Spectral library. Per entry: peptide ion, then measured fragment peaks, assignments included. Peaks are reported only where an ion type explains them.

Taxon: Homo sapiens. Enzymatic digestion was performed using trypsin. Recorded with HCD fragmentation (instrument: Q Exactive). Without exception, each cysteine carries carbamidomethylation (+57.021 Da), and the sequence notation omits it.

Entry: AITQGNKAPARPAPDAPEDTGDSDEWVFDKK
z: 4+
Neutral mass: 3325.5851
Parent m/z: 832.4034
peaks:
129.102=0.250 = y1-H2O
147.113=0.117 = y1
157.133=0.338 = a2
159.091=0.433 = immonium W
185.128=0.177 = b2
227.102=0.085 = int(PE)
230.113=0.090 = int(TQ)
275.208=0.377 = y2
342.129=0.232 = int(PED)
390.234=0.140 = y3
537.302=0.398 = y4
577.279=0.140 = y9++
636.370=0.312 = y5
663.302=0.084 = y11++
713.825=0.161 = y12++
744.898=0.449 = b15++
766.418=0.094 = b8-H2O
780.416=1.000 = b16++
784.430=0.121 = b8
822.449=0.299 = y6
828.149=0.093 = prec-NH3++++
828.397=0.165 = prec-NH3++++ iso1
884.383=0.090 = y15++
893.464=0.255 = b18++
950.976=0.461 = b19++
951.482=0.634 = b19++ iso1
1048.159=0.099 = y29+++
1066.519=0.201 = y8
1087.525=0.156 = b22++
1153.550=0.210 = y9
1188.557=0.167 = b24++
1253.074=0.209 = b25++
1268.580=0.137 = y10
1325.598=0.281 = y11
1426.649=0.110 = y12
How sure: 0.99